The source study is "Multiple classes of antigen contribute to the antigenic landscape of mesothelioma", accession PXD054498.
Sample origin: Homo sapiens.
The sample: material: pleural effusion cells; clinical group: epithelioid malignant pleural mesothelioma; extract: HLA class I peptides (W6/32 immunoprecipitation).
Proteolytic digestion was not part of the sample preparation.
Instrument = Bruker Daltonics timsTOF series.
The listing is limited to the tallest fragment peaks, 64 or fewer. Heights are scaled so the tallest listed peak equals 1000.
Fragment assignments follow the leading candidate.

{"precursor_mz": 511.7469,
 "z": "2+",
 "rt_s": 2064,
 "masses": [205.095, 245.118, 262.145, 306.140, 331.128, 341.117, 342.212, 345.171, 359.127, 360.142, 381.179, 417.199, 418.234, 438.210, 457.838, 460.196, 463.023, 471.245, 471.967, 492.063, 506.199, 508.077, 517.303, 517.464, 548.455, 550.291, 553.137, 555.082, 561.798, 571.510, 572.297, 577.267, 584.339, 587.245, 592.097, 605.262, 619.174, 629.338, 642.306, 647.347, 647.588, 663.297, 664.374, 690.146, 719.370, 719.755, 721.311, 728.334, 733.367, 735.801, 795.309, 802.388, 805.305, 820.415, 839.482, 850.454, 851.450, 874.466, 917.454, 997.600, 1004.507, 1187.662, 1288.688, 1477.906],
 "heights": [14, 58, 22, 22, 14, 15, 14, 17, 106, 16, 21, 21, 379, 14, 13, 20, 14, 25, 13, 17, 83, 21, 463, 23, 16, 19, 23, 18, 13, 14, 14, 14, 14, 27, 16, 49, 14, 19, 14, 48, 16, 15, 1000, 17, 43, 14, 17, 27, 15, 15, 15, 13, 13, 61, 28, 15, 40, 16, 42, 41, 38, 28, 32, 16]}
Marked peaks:
262.145  y2
418.234  y4
517.303  y5
664.374  y6
850.454  y7
359.127  b3
506.199  b4
605.262  b5
245.118  y2-NH3
647.347  y6-NH3
417.199  y7-NH3++
341.117  b3-H2O
587.245  b5-H2O
331.128  a3
577.267  a5
Ranked matches:
- DGWFVGVSR	fairly confident
Mods: none; Calculated mass: 1021.4981 Da; Mass error: -18.4 ppm; Matched intensity: 69%; Backbone bonds with an ion: 5 of 8; Precursor neutral mass: 1021.479 Da; Order taken from the database: D1-G2, G6-V7, S8-R9